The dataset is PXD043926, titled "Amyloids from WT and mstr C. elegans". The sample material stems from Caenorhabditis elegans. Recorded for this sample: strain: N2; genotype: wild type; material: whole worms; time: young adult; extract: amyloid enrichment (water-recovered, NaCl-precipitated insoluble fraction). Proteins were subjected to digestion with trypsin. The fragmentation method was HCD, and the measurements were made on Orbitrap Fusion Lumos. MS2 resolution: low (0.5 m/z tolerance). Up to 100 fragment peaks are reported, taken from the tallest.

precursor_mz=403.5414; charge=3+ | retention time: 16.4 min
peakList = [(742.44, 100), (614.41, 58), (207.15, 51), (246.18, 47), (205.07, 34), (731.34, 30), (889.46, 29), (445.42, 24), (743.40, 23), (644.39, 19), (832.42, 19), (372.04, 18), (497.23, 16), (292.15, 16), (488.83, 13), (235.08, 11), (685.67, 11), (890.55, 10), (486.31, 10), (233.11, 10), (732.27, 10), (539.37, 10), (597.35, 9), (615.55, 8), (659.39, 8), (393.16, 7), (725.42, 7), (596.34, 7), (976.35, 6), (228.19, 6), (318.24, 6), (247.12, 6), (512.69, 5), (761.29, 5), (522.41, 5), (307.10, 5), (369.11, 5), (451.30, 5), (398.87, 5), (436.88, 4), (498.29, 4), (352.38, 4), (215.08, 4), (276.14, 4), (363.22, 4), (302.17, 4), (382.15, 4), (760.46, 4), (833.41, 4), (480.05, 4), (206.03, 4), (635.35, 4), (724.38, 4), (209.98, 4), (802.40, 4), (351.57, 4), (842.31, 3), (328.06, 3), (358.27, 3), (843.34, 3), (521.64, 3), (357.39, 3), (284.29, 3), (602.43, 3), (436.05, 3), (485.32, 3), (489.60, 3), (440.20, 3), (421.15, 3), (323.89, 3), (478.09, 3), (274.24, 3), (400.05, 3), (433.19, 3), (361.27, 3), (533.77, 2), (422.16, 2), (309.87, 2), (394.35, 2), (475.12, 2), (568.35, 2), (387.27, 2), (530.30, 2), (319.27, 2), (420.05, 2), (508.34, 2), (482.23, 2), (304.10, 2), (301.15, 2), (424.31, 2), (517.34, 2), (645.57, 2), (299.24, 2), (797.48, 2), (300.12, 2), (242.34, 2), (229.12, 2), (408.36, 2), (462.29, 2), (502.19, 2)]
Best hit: MTSFGAPRDVK (prob. 0.99)
PTMs: none
Chemical formula: C52H85N15O16S
Theoretical neutral mass: 1207.6019 Da
Precursor mass error: +0.4 ppm
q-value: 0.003
Protein match: Protein unc-87 (unc-87, P37806)
Protein's organism: Caenorhabditis elegans
Neutral mass: 1207.602 Da
Fragment matches: [(205.07, "a2+"), (215.08, "b2-H2O+"), (233.11, "b2+"), (246.18, "y2+"), (292.15, "a3+"), (302.17, "b3-H2O+"), (361.27, "y3+"), (372.04, "y7++"), (445.42, "y8++"), (488.83, "y9++"), (517.34, "y4+"), (539.37, "y10++"), (597.35, "y5-NH3+"), (614.41, "y5+"), (615.55, "y5+ 13C"), (742.44, "y7+"), (743.40, "y7+ 13C"), (889.46, "y8+"), (890.55, "y8+ 13C")]